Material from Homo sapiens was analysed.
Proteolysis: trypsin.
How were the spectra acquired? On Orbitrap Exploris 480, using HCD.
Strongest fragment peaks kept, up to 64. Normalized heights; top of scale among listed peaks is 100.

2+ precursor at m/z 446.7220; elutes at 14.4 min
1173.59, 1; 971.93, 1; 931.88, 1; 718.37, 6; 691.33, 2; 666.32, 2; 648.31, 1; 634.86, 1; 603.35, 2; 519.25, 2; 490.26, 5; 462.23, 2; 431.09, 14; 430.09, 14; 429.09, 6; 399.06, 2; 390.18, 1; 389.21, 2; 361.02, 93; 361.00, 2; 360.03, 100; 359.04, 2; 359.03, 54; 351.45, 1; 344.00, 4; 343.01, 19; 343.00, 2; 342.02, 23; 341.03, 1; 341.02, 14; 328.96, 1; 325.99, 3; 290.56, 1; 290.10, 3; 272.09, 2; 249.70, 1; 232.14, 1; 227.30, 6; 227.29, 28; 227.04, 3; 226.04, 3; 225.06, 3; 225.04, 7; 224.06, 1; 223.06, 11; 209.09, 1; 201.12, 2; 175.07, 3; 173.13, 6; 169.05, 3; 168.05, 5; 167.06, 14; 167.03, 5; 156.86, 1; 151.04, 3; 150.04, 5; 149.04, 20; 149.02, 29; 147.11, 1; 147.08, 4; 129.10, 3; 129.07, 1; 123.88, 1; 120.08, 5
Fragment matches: y3 (389.21), y4 (490.26), y5 (603.35), y6 (718.37), b2 (175.07), b3 (290.10), b3-H2O (272.09), a2 (147.08)
Best candidate: SSDLTDRV
Conf.: 65%
Runners-up: anything else [35%]
Observed mass: 891.429 Da